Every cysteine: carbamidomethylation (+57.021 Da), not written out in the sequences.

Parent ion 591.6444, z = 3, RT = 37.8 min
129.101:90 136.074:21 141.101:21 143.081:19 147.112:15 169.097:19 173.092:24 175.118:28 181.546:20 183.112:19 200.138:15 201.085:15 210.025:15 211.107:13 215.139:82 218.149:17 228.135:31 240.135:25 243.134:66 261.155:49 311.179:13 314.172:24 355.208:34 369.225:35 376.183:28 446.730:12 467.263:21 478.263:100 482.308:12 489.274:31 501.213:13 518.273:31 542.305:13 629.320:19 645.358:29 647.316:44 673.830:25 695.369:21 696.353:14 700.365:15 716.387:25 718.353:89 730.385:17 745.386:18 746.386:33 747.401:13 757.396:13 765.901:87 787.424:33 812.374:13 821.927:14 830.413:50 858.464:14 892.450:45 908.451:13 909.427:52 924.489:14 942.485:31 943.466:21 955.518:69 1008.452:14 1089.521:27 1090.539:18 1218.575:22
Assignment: LEALKEGGGSLAEYHAK (99%)
Modifications: none
Formula: C78H125N21O26
Mass error: +0.5 ppm
Intensity explained: 43%
Cleavages seen: 13 of 16
Protein's organism: Bos taurus
Observed mass: 1771.911 Da
Peak identities: 147.112 = y1 +K; 218.149 = y2 +A; 355.208 = y3 +H; 518.273 = y4 +Y; 647.316 = y5 +E; 718.353 = y6 +A; 1089.521 = y11; 1218.575 = y12 +E; 673.830 = y13^2 +K; 730.385 = y14^2 +L; 765.901 = y15^2 +A; 830.413 = y16^2 +E; 243.134 = b2 +LE; 314.172 = b3 +A; 942.485 = b10; 129.101 = y1-H2O; 200.138 = y2-H2O; 757.396 = y15-NH3^2; 924.489 = b10-H2O; 215.139 = a2; 136.074 = immonium Y

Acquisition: Sample origin: Homo sapiens. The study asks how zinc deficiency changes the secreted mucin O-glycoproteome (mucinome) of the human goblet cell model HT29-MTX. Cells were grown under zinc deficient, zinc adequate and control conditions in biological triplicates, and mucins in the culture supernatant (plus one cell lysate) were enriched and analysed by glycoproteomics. Protease: trypsin. Recorded with HCD fragmentation (instrument: Orbitrap Eclipse).